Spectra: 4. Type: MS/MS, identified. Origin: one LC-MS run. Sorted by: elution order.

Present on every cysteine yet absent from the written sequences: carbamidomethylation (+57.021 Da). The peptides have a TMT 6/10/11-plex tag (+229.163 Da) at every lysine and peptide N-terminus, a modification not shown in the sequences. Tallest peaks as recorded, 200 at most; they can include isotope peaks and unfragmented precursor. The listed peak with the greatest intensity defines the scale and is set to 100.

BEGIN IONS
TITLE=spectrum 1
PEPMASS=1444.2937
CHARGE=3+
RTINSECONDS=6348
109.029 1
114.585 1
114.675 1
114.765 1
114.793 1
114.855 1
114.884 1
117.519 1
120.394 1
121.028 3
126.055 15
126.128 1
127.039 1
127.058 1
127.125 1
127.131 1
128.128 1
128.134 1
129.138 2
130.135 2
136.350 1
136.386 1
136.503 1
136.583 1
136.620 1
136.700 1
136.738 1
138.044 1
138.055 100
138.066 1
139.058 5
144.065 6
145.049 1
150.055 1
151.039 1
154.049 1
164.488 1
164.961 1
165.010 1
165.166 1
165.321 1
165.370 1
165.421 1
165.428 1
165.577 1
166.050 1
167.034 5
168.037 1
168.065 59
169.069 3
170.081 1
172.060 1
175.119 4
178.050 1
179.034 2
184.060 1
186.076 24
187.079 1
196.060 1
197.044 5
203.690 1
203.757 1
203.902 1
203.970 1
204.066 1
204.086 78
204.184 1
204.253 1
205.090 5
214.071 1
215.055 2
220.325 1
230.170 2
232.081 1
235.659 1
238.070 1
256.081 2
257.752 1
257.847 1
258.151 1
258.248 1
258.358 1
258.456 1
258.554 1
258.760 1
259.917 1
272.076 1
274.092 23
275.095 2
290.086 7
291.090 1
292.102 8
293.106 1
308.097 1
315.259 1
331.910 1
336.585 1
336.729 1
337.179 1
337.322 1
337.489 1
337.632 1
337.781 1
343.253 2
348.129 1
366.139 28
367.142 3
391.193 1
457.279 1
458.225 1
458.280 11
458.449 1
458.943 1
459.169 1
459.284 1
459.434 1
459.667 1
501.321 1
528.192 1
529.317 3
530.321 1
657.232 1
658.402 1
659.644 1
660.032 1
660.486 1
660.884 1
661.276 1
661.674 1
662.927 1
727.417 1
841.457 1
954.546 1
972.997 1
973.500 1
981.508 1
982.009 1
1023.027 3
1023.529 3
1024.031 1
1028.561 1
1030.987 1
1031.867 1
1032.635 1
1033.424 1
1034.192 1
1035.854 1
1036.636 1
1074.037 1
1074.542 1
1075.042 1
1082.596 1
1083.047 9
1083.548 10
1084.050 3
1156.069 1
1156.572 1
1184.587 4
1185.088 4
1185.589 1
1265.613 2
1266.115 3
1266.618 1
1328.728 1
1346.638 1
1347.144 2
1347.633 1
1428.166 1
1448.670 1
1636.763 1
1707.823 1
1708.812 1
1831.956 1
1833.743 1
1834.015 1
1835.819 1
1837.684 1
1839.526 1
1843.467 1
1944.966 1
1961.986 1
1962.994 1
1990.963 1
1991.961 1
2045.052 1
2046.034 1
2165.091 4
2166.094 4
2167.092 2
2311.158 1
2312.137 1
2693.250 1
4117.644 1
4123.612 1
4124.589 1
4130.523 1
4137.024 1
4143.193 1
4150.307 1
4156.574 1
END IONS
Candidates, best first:
1) LDAPTNLQFVNETDR, glycosylated (about 2368 Da of glycan, composition uncertain), taking the precursor as the M+1 isotope peak	0.90
Annotation: reporter = 126.128, reporter = 127.125, reporter = 127.131, reporter = 128.128, reporter = 128.134, reporter = 129.138, reporter = 130.135, oxonium HexNAc fragment = 138.055, oxonium HexNAc fragment isotope = 139.058, oxonium HexNAc fragment = 144.065, oxonium HexNAc-2H2O = 168.065, oxonium HexNAc-2H2O isotope = 169.069, y_1 = 175.119, oxonium HexNAc-H2O = 186.076, oxonium HexNAc-H2O isotope = 187.079, oxonium HexNAc = 204.086, oxonium HexNAc isotope = 205.090, whole tag = 230.170, oxonium NeuAc-H2O = 274.092, oxonium NeuAc-H2O isotope = 275.095, oxonium NeuAc = 292.102, oxonium NeuAc isotope = 293.106, a_1 = 315.259, b_1 = 343.253, oxonium HexHexNAc = 366.139, oxonium HexHexNAc isotope = 367.142, b_2 = 458.280, b_3 = 529.317, b_3 isotope = 530.321, b_6 = 841.457, Y0^2 = 981.508, Y0^2 isotope = 982.009, Y1^2 = 1083.047, Y1^2 isotope = 1083.548, Y1^2 2nd isotope = 1084.050, Y2^2 = 1184.587, Y2^2 isotope = 1185.088, Y2^2 2nd isotope = 1185.589, Y3^2 = 1265.613, Y3^2 isotope = 1266.115, Y3^2 2nd isotope = 1266.618, Y1 = 2165.091, Y1 isotope = 2166.094, Y1 2nd isotope = 2167.092

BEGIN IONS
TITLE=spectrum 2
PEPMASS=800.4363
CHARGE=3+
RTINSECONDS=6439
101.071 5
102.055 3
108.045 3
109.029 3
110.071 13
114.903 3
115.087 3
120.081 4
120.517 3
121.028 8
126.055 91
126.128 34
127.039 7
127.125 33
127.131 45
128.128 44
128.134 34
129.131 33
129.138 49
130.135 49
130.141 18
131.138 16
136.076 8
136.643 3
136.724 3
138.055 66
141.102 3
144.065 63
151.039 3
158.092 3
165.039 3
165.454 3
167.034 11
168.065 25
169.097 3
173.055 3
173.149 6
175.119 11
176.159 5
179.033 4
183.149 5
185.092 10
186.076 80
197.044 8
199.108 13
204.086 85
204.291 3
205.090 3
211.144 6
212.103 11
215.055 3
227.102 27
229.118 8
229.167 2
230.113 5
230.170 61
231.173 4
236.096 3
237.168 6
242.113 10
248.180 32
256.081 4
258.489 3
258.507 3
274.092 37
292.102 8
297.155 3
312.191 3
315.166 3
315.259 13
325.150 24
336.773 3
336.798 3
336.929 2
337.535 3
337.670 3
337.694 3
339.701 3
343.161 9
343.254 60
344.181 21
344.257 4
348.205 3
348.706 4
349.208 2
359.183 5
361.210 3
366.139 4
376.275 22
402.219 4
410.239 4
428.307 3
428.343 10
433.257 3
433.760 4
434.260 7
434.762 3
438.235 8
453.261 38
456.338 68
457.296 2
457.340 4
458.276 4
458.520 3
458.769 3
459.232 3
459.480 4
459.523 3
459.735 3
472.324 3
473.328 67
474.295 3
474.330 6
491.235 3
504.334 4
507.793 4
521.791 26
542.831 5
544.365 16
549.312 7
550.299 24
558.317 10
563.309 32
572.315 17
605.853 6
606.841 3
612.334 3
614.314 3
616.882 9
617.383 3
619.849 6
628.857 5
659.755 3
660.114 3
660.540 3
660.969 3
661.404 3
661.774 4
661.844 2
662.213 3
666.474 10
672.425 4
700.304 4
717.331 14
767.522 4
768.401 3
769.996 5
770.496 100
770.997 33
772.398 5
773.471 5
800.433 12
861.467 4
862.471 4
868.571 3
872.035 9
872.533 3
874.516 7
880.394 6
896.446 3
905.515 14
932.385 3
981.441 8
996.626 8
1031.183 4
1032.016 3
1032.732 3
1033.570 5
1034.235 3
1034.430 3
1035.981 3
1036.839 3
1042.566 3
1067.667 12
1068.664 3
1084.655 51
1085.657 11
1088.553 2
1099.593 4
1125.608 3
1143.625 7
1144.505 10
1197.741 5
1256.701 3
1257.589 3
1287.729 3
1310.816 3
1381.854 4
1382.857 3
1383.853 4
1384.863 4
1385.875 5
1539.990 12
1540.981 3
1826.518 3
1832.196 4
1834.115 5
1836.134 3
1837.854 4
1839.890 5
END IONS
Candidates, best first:
1) LIPLTTQAPK with O-linked sugar of composition HexNAc2Hex1NeuAc1 (+859.307 Da) (unlocalised)	0.90
Annotation: immonium Q = 101.071, reporter = 126.128, reporter = 127.125, reporter = 127.131, reporter = 128.128, reporter = 128.134, reporter = 129.131, reporter = 129.138, reporter = 130.135, reporter = 130.141, reporter = 131.138, oxonium HexNAc fragment = 138.055, AP-CO internal = 141.102, oxonium HexNAc fragment = 144.065, oxonium HexNAc-2H2O = 168.065, AP internal = 169.097, IP-CO internal = 183.149, oxonium HexNAc-H2O = 186.076, oxonium HexNAc = 204.086, oxonium HexNAc isotope = 205.090, IP internal = 211.144, TQ-H2O internal = 212.103, TQ internal = 230.113, whole tag = 230.170, whole tag isotope = 231.173, y_2^2 = 237.168, oxonium NeuAc-H2O = 274.092, oxonium NeuAc = 292.102, QAP internal = 297.155, PLT internal = 312.191, a_1 = 315.259, b_1 = 343.254, b_1 isotope = 344.257, oxonium HexHexNAc = 366.139, y_1 = 376.275, a_2 = 428.343, b_2 = 456.338, b_2 isotope = 457.340, y_2 = 473.328, y_2 isotope = 474.330, y_8^2 = 542.831, y_3 = 544.365, PLTTQA internal = 612.334, b_4 = 666.474, y_4 = 672.425, b_5 = 767.522, Y0^2 = 770.496, Y0^2 isotope = 770.997, y_5 = 773.471, p^3 = 800.433, Y1^2 = 872.035, Y1^2 isotope = 872.533, y_6 = 874.516, b_7 = 996.626, b_8 = 1067.667, b_8 isotope = 1068.664, y_8 = 1084.655, y_8 isotope = 1085.657, y_9 = 1197.741, Y0 = 1539.990, Y0 isotope = 1540.981

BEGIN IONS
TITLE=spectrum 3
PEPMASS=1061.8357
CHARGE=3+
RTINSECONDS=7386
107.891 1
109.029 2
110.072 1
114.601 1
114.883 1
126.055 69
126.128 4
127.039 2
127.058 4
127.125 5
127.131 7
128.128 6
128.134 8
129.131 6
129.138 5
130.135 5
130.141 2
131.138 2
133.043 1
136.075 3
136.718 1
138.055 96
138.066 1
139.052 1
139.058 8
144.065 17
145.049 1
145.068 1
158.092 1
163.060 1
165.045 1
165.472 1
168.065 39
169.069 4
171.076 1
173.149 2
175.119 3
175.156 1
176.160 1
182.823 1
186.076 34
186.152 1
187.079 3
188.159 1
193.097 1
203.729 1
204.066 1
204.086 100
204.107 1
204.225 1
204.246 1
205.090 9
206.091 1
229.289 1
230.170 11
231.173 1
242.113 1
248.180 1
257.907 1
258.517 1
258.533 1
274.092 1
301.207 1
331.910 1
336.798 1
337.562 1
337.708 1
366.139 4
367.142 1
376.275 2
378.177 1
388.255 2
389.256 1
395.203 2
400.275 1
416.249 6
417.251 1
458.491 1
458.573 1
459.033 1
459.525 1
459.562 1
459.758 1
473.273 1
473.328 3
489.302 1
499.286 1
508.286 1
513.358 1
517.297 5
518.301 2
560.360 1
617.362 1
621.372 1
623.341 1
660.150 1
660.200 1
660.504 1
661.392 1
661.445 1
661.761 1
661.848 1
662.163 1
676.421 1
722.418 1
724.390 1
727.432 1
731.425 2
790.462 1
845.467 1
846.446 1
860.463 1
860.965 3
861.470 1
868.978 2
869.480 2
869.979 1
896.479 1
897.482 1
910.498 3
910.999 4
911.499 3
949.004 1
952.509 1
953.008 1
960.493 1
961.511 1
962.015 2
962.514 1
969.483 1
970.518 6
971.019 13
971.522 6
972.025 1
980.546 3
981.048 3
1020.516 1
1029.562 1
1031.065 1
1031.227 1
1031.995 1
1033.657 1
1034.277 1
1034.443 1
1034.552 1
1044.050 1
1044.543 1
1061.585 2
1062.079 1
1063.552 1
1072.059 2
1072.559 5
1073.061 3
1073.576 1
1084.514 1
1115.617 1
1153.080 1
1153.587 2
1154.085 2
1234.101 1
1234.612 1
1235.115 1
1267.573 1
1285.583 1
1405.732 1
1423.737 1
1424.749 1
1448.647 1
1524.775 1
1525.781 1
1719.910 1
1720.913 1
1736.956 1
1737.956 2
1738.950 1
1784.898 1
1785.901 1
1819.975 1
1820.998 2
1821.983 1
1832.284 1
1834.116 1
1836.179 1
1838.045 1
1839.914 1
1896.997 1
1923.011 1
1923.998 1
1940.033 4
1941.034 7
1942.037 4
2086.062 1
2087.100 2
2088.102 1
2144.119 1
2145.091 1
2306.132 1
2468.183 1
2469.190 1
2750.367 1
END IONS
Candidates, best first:
1) WTPLNSSTIIGYR carrying about 1445 Da of N-glycan of unsettled composition, taking the precursor as the M+2 isotope peak	0.90
Annotation: reporter = 126.128, reporter = 127.125, reporter = 127.131, reporter = 128.128, reporter = 128.134, reporter = 129.131, reporter = 129.138, reporter = 130.135, reporter = 130.141, reporter = 131.138, immonium Y = 136.075, oxonium HexNAc fragment = 138.055, oxonium HexNAc fragment isotope = 139.058, oxonium HexNAc fragment = 144.065, oxonium HexNAc fragment isotope = 145.068, oxonium HexNAc-2H2O = 168.065, oxonium HexNAc-2H2O isotope = 169.069, y_1 = 175.119, oxonium HexNAc-H2O = 186.076, oxonium HexNAc-H2O isotope = 187.079, oxonium HexNAc = 204.086, whole tag = 230.170, whole tag isotope = 231.173, oxonium HexHexNAc = 366.139, oxonium HexHexNAc isotope = 367.142, a_1 = 388.255, a_1 isotope = 389.256, y_3 = 395.203, b_1 = 416.249, b_1 isotope = 417.251, a_2 = 489.302, y_4 = 508.286, b_2 = 517.297, b_2 isotope = 518.301, Y0^2 = 868.978, Y0^2 isotope = 869.480, Y0^2 2nd isotope = 869.979, b_6-H2O = 910.498, Y1^2 = 970.518, Y1^2 isotope = 971.019, Y1^2 2nd isotope = 971.522, Y1^2 3rd isotope = 972.025, Y2^2 = 1072.059, Y1 = 1940.033, Y1 isotope = 1941.034, Y1 2nd isotope = 1942.037

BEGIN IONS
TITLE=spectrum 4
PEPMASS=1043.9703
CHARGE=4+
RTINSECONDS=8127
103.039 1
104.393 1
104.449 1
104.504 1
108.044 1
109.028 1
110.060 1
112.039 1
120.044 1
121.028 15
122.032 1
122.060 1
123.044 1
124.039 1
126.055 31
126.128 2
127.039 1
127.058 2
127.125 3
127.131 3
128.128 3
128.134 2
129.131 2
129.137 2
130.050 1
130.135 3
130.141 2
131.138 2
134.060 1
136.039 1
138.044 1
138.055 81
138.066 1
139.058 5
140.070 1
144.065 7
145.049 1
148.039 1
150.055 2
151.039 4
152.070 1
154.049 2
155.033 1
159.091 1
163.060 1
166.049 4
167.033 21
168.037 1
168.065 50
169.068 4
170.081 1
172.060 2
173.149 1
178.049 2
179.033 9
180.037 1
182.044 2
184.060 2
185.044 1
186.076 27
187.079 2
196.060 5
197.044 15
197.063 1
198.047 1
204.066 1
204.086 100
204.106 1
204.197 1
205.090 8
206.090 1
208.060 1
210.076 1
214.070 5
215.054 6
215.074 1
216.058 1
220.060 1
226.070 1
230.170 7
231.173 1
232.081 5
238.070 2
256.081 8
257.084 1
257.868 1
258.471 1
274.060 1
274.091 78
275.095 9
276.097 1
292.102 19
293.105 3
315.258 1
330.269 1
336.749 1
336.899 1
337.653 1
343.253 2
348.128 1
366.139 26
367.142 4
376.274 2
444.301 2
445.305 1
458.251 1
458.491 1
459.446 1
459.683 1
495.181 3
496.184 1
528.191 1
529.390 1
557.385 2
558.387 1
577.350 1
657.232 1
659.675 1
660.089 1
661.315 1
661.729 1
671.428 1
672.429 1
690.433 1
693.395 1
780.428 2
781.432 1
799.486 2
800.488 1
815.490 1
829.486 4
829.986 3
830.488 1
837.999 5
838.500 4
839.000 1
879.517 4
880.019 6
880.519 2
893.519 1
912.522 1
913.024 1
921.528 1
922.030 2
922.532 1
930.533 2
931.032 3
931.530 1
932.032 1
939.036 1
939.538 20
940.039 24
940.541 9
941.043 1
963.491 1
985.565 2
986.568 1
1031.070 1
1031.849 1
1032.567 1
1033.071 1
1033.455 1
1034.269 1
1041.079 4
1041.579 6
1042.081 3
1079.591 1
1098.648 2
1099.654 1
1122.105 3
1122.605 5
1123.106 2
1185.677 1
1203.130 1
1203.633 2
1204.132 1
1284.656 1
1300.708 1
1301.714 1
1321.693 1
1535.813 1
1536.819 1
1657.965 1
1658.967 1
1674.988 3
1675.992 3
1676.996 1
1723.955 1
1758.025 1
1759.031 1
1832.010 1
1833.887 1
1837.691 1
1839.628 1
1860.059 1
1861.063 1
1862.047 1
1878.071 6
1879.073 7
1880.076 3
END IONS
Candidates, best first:
1) LTINQWISN[Glycan:HexNAc4Hex5NeuAc3]K as its M+2 isotope	0.90
Annotation: reporter = 126.128, reporter = 127.125, reporter = 127.131, reporter = 128.128, reporter = 128.134, reporter = 129.131, reporter = 129.137, reporter = 130.135, reporter = 130.141, reporter = 131.138, oxonium HexNAc fragment = 138.055, oxonium HexNAc fragment isotope = 139.058, oxonium HexNAc fragment = 144.065, oxonium HexNAc-2H2O = 168.065, oxonium HexNAc-2H2O isotope = 169.068, oxonium HexNAc-H2O = 186.076, oxonium HexNAc-H2O isotope = 187.079, oxonium HexNAc = 204.086, oxonium HexNAc isotope = 205.090, whole tag = 230.170, whole tag isotope = 231.173, oxonium NeuAc-H2O = 274.091, oxonium NeuAc-H2O isotope = 275.095, oxonium NeuAc-H2O 2nd isotope = 276.097, oxonium NeuAc = 292.102, oxonium NeuAc isotope = 293.105, a_1 = 315.258, b_1 = 343.253, oxonium HexHexNAc = 366.139, oxonium HexHexNAc isotope = 367.142, y_1 = 376.274, b_2 = 444.301, b_2 isotope = 445.305, oxonium Hex2HexNAc = 528.191, b_3 = 557.385, b_3 isotope = 558.387, oxonium HexHexNAcNeuAc = 657.232, b_4 = 671.428, b_4 isotope = 672.429, b_5 = 799.486, b_5 isotope = 800.488, Y0^2 = 837.999, Y0^2 isotope = 838.500, Y0^2 2nd isotope = 839.000, Y1^2 = 939.538, Y1^2 isotope = 940.039, Y1^2 2nd isotope = 940.541, Y1^2 3rd isotope = 941.043, b_6 = 985.565, b_6 isotope = 986.568, Y2^2 = 1041.079, Y2^2 isotope = 1041.579, Y2^2 2nd isotope = 1042.081, b_7 = 1098.648, b_7 isotope = 1099.654, Y3^2 = 1122.105, Y3^2 isotope = 1122.605, Y3^2 2nd isotope = 1123.106, Y4^2 = 1203.130, Y4^2 isotope = 1203.633, Y4^2 2nd isotope = 1204.132, Y0 = 1674.988, Y0 isotope = 1675.992, Y0 2nd isotope = 1676.996, Y1 = 1878.071, Y1 isotope = 1879.073, Y1 2nd isotope = 1880.076

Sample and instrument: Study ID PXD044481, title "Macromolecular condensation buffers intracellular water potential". The sample material stems from Mus musculus. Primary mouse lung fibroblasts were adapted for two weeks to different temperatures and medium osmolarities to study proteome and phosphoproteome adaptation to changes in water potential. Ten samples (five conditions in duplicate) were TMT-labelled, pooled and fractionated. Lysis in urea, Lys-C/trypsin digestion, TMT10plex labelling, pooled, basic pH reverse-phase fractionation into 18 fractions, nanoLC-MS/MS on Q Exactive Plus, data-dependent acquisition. Sample details: material: primary lung fibroblasts; tmt channels: control, hypoosmotic, hyperosmotic, low temperature, high temperature (duplicates) mixed in one run. The proteins had been digested by trypsin. Fragmentation = HCD.